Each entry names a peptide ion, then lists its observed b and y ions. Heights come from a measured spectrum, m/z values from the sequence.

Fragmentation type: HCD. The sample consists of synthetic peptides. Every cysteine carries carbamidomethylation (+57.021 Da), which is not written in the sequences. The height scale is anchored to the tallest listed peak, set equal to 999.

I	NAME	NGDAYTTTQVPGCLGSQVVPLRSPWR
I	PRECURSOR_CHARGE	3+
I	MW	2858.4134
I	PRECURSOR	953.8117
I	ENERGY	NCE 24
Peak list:
- {172.07, 59} = b2
- {287.10, 100} = b3
- {358.14, 137} = b4
- {456.26, 62} = y7++
- {505.80, 18} = y8++
- {521.20, 56} = b5
- {622.25, 36} = b6
- {691.39, 33} = y12++
- {723.29, 24} = b7
- {856.46, 28} = y15++
- {904.98, 999} = y16++
- {952.40, 32} = b9
- {1018.55, 196} = y18++
- {1051.47, 99} = b10
- {1069.07, 259} = y19++
- {1119.59, 311} = y20++
- {1170.12, 512} = y21++
- {1251.65, 273} = y22++
- {1287.17, 64} = y23++

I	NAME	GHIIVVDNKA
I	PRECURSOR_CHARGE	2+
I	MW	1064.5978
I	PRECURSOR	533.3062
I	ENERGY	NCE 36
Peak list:
- {195.09, 999} = b2
- {218.15, 78} = y2
- {308.17, 525} = b3
- {332.19, 99} = y3
- {421.26, 161} = b4
- {447.22, 61} = y4
- {504.80, 4} = y9++
- {520.32, 121} = b5
- {546.29, 51} = y5
- {619.39, 29} = b6
- {645.36, 39} = y6
- {734.42, 16} = b7
- {758.44, 43} = y7
- {848.46, 5} = b8
- {871.52, 26} = y8

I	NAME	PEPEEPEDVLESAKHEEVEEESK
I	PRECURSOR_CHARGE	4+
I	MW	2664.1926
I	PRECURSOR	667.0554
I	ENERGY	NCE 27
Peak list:
- {147.11, 50} = y1
- {227.10, 509} = b2
- {234.14, 77} = y2
- {453.20, 19} = b4
- {467.89, 24} = y12+++
- {492.23, 17} = y4
- {548.60, 122} = y14+++
- {558.25, 36} = y9++
- {581.62, 32} = y15+++
- {582.24, 220} = b5
- {619.96, 52} = y16+++
- {621.27, 23} = y5
- {622.29, 39} = y10++
- {657.81, 46} = y11++
- {695.33, 66} = y18+++
- {701.33, 201} = y12++
- {720.34, 34} = y6
- {725.33, 23} = b19+++
- {738.34, 27} = y19+++
- {765.85, 332} = y13++
- {813.71, 999} = y21+++
- {822.39, 322} = y14++
- {849.38, 27} = y7
- {871.93, 124} = y15++
- {923.36, 169} = b8
- {929.44, 132} = y16++
- {978.43, 47} = y8
- {993.96, 29} = y17++
- {1022.43, 69} = b9
- {1042.49, 158} = y18++
- {1107.01, 52} = y19++
- {1115.49, 46} = y9
- {1171.53, 27} = y20++

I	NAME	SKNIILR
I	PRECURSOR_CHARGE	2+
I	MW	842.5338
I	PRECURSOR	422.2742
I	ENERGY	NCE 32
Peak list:
- {175.12, 214} = y1
- {216.13, 186} = b2
- {288.20, 90} = y2
- {330.18, 70} = b3
- {378.76, 62} = y6++
- {401.29, 203} = y3
- {443.26, 18} = b4
- {514.37, 283} = y4
- {628.41, 999} = y5